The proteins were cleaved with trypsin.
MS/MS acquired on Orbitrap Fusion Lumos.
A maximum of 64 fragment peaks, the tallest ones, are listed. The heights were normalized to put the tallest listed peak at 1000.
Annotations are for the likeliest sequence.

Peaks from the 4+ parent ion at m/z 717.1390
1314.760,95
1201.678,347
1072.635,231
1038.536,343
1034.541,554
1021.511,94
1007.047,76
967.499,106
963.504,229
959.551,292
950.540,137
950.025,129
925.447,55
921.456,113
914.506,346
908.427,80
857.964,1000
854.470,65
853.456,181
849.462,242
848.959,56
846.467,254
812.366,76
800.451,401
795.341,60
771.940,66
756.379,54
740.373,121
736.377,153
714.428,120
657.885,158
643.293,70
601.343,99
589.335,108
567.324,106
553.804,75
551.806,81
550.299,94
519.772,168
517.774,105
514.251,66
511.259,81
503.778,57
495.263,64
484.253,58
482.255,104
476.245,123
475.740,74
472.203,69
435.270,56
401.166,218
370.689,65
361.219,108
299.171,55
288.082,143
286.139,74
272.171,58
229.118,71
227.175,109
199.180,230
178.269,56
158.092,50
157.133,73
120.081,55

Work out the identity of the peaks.
m/z 361.219: y3
m/z 476.245: y4
m/z 589.335: y5
m/z 846.467: y7
m/z 959.551: y8
m/z 1072.635: y9
m/z 1201.678: y10
m/z 601.343: y10(2+)
m/z 1314.760: y11
m/z 657.885: y11(2+)
m/z 714.428: y12(2+)
m/z 771.940: y13(2+)
m/z 800.451: y14(2+)
m/z 857.964: y15(2+)
m/z 914.506: y16(2+)
m/z 950.025: y17(2+)
m/z 1007.047: y18(2+)
m/z 227.175: b2
m/z 435.270: b4
m/z 550.299: b5
m/z 740.373: b6
m/z 370.689: b6(2+)
m/z 853.456: b7
m/z 967.499: b8
m/z 484.253: b8(2+)
m/z 1038.536: b9
m/z 519.772: b9(2+)
m/z 158.092: y1-NH3
m/z 848.959: y15-H2O(2+)
m/z 475.740: b8-NH3(2+)
m/z 1021.511: b9-NH3
m/z 511.259: b9-NH3(2+)
m/z 199.180: a2
m/z 229.118: internal LD
m/z 286.139: internal LDG
m/z 288.082: internal DGD
m/z 299.171: internal LNA
m/z 401.166: internal LDGD

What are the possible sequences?
LIAHDW[+3.9949]LNALDGDLIELLEKLDVSR
ID confidence: fairly confident

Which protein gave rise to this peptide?
Condensin complex subunit 3 (YCG1, Q06680), residues 298 to 322.

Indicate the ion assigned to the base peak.
The peak at m/z 857.964 is assigned to y15(2+), which represents the last 15 residues (DGDLIELLEKLDVSR), charge 2+.

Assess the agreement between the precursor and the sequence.
The calculated m/z equals 717.1394; accordingly, the error equals -0.5 ppm.

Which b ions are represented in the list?
b2, b4, b5, b6, b7, b8 and b9.